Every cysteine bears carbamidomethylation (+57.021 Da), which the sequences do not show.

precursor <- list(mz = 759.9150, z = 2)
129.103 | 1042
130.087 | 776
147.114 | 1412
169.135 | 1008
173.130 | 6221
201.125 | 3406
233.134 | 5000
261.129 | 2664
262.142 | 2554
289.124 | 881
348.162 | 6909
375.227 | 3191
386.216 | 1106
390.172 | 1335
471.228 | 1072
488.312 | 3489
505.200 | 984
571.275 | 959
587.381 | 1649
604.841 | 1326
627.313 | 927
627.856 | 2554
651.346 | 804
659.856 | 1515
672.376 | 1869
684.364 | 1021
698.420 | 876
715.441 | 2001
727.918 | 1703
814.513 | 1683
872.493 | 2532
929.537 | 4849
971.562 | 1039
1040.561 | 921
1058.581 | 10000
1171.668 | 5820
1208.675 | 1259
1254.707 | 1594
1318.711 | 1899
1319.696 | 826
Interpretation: SIM[+15.9949]IEDVQVLLDK (firm, 99%)
Share of listed intensity explained: 83% | Backbone bonds with an ion: 11 of 12 | Source protein: Carboxypeptidase A2 (CPA2, P48052) | Observed mass: 1517.815 Da | Residues the ladder does not order: S1-I2
What each peak is:
m/z 1058.581: y9
m/z 348.162: b3
m/z 173.130: a2
m/z 1171.668: y10
m/z 233.134: internal IM[+15.9949]-CO
m/z 929.537: y8
m/z 488.312: y4
m/z 201.125: b2
m/z 375.227: y3
m/z 261.129: internal IM[+15.9949]
m/z 262.142: y2
m/z 627.856: y11-CH4SO^2
m/z 715.441: y6
m/z 1318.711: y11
m/z 727.918: prec-CH4SO^2
m/z 814.513: y7
m/z 587.381: y5
m/z 1254.707: y11-CH4SO
m/z 659.856: y11^2
m/z 147.114: y1
m/z 390.172: internal M[+15.9949]IE
m/z 129.103: y1-H2O
m/z 505.200: internal M[+15.9949]IED
m/z 1040.561: y9-H2O
m/z 698.420: y6-NH3
m/z 651.346: y11-NH3^2
m/z 130.087: y1-NH3

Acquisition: The origin of the sample is Homo sapiens. Fragmentation | HCD.